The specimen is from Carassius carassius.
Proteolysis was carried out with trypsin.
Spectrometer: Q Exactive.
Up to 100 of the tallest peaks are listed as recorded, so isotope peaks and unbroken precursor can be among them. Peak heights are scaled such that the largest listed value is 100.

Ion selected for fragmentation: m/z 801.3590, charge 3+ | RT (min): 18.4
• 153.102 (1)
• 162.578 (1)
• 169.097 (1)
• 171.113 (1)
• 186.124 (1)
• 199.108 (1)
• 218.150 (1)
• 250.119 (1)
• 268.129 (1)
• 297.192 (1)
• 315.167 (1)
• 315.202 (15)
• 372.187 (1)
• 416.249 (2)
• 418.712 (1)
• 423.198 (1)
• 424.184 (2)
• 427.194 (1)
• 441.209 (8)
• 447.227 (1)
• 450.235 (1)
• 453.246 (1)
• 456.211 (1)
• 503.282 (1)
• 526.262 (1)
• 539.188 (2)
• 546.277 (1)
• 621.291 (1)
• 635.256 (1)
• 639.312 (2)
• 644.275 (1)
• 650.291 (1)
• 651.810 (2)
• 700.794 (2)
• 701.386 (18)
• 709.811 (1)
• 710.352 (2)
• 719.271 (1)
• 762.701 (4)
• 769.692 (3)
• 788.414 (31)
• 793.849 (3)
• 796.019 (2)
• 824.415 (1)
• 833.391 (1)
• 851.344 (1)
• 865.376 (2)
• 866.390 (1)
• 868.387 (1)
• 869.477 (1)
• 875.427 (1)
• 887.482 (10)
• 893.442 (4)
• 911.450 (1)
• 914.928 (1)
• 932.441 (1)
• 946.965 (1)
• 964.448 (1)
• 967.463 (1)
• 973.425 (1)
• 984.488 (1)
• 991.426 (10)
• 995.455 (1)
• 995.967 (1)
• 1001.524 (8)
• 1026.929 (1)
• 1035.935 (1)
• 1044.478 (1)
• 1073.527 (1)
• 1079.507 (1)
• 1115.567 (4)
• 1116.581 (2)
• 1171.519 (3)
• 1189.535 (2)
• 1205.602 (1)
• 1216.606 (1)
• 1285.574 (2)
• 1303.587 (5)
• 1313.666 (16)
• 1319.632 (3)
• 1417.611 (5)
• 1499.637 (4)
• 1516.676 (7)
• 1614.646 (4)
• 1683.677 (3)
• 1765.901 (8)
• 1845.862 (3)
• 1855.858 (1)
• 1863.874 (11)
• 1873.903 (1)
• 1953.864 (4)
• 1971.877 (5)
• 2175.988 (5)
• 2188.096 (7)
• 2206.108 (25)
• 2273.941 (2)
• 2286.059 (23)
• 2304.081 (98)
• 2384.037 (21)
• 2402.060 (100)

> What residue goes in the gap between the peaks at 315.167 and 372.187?
Spacing 57.020 -> glycine (G), residue mass 57.021.

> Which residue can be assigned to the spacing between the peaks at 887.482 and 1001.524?
A difference of 114.042 is observed; it matches asparagine (N), residue mass 114.043.

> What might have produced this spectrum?
KGEGS(ph)PTKGS(ph)PTNNVSPTSTPAK
Match confidence: 98%

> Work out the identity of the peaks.
2402.060 parent, 788.414 y8, 701.386 y7, 1313.666 y13, 315.202 y3, 1863.874 y18, 991.426 b10-H3PO4, 887.482 y9, 1001.524 y10, 441.209 b5-H3PO4, 1765.901 y18-H3PO4, 1516.676 b15-H3PO4, 2175.988 y22-H3PO4, 1417.611 b14-H3PO4, 1115.567 y11, 1614.646 b15, 1845.862 y18-H2O, 1683.677 b16-H2O, 1189.535 b12-H3PO4, 865.376 b8, 2273.941 y22, 539.188 b5, 416.249 y4, 639.312 b7-H3PO4, 424.184 b8-H2O 2+, 503.282 y5, 297.192 y3-H2O, 186.124 b2, 315.167 b3, 169.097 b2-NH3, 1216.606 y12, 218.150 y2, 372.187 b4, 635.256 b12-H2O 2+, 719.271 b7-H2O, 833.391 y16 2+, 851.344 b16 2+, 932.441 y18 2+, 995.455 b20-H3PO4 2+, 1035.935 b20-NH3 2+, 824.415 b9-H3PO4, 526.262 int. PTNNV, 869.477 y9-H2O, 984.488 y10-NH3, 427.194 int. PTNN

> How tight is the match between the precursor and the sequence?
The m/z calculates to 801.3594, so the error is -0.5 ppm.